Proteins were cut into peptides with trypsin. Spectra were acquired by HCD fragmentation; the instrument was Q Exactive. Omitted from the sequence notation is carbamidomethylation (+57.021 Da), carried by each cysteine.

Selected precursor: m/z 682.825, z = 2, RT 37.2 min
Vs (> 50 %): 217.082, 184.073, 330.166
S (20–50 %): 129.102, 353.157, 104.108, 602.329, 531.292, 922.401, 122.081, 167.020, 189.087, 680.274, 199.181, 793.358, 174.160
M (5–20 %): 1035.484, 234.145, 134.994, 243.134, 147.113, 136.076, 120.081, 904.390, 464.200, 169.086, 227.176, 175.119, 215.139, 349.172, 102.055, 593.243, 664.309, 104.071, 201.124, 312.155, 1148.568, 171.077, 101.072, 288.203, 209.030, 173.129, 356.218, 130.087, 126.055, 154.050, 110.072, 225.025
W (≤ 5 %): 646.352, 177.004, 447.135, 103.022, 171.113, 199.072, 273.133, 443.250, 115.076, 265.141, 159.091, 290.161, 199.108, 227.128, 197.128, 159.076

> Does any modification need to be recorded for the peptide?
No modification to report.

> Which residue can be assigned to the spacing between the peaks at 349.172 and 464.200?
Subtraction gives 115.028, which matches the residue mass of aspartate (D) (115.027).

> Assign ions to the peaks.
147.113 → y1 +K
234.145 → y2 +S
349.172 → y3 +D
464.200 → y4 +D
593.243 → y5 +E
680.274 → y6 +S
793.358 → y7 +L
922.401 → y8 +E
1035.484 → y9 +I
1148.568 → y10 +L
217.082 → b2 +SE
330.166 → b3 +L
443.250 → b4 +I
129.102 → y1-H2O
130.087 → y1-NH3
904.390 → y8-H2O
199.072 → b2-H2O
312.155 → b3-H2O
189.087 → a2
356.218 → internal-ELI
447.135 → internal-SEDD
102.055 → E immonium

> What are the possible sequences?
SELIELSEDDSK - 0.99

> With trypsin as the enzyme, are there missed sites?
None were missed.

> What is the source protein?
HTH La-type RNA-binding domain-containing protein (BOX15_Mlig008702g1, A0A267F6X7), residues 79 to 90 (shared; other genes: 2).

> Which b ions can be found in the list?
b2, b3 and b4.

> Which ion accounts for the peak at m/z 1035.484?
At m/z 1035.484 the ion is y9, which denotes the last 9 residues (IELSEDDSK), charge 1+.